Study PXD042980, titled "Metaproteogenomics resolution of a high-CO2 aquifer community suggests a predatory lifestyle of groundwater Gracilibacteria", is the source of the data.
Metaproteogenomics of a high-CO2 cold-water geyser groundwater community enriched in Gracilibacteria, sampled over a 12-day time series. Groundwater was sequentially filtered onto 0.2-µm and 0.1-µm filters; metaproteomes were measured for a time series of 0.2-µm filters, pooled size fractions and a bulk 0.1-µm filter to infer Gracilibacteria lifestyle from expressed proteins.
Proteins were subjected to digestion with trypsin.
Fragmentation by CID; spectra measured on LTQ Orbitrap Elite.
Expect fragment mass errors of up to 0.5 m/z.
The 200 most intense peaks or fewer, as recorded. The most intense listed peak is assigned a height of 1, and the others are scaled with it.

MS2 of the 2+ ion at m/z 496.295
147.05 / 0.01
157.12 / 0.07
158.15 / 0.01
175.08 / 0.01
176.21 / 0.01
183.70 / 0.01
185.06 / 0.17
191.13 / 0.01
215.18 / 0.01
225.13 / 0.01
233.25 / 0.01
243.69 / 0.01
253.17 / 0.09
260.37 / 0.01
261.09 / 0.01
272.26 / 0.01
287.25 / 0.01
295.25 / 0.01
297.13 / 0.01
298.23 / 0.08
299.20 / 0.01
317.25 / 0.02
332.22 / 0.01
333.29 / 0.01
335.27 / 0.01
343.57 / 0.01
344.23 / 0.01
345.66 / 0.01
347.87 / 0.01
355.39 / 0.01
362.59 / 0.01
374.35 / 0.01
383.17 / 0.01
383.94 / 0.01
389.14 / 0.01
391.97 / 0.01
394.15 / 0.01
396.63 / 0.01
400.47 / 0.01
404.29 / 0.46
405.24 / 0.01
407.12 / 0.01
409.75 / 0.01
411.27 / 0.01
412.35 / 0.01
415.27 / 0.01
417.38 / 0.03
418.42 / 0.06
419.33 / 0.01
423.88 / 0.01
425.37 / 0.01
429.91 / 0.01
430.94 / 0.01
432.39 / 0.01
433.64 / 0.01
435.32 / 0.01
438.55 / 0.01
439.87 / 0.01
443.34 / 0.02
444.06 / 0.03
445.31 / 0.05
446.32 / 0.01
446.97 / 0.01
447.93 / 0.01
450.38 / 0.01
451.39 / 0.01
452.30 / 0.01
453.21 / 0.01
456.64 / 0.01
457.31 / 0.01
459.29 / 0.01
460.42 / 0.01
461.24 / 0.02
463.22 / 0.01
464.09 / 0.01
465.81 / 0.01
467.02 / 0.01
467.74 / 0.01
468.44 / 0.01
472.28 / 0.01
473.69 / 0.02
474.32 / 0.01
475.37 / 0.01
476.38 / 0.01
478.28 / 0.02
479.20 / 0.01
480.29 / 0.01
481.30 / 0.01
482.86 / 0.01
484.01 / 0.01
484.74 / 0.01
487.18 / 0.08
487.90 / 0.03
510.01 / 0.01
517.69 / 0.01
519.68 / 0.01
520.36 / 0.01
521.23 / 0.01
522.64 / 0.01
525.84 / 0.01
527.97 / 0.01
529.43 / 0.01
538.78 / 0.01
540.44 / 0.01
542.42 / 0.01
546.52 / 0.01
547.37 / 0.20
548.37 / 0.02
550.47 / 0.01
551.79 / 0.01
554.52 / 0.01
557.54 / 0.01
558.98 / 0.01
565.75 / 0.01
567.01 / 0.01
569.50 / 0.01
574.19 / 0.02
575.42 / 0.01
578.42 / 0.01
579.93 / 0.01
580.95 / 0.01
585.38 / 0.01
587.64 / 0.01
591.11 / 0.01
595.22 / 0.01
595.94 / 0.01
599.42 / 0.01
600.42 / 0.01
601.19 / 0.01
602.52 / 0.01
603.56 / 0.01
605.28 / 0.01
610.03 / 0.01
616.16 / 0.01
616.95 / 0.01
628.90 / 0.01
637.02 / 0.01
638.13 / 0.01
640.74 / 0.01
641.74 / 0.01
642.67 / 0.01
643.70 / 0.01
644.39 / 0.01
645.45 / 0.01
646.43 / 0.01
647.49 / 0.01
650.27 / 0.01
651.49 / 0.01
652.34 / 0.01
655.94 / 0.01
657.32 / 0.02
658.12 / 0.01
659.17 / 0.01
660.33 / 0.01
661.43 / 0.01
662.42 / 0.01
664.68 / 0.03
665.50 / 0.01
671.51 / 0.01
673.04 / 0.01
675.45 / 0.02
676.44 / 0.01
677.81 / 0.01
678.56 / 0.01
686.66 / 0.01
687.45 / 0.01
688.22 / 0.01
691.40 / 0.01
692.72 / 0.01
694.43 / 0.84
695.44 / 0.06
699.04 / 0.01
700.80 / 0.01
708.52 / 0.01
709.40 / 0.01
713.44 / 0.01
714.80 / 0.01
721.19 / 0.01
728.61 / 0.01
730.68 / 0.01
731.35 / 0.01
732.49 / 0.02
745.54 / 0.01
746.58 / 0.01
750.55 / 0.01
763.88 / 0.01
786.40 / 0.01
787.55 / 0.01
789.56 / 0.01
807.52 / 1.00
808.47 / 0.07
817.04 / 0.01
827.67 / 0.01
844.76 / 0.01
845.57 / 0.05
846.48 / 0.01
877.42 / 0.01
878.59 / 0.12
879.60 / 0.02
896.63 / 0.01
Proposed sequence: LAIFETGIK
ID confidence: 99%
Modifications: none
Formula: C47H78N10O13
Share of listed intensity explained: 74%
Bonds covered: 7 of 8
Measured neutral mass: 990.575 Da
Order not fixed by the main ion series: G7-I8
Assigned peaks: y3 (317.25); y4 (418.42); y5 (547.37); y6 (694.43); y7 (807.52); y7^2 (404.29); y8 (878.59); b2 (185.06); b3 (298.23); b4 (445.31); b6 (675.45); b8 (845.57); b6-H2O (657.32); a2 (157.12); a4 (417.38); p-H2O^2 (487.18); y4 13C (419.33); b4 13C (446.32); y5 13C (548.37); b6 13C (676.44); y6 13C (695.44); y7 13C (808.47); b8 13C (846.48); y8 13C (879.60)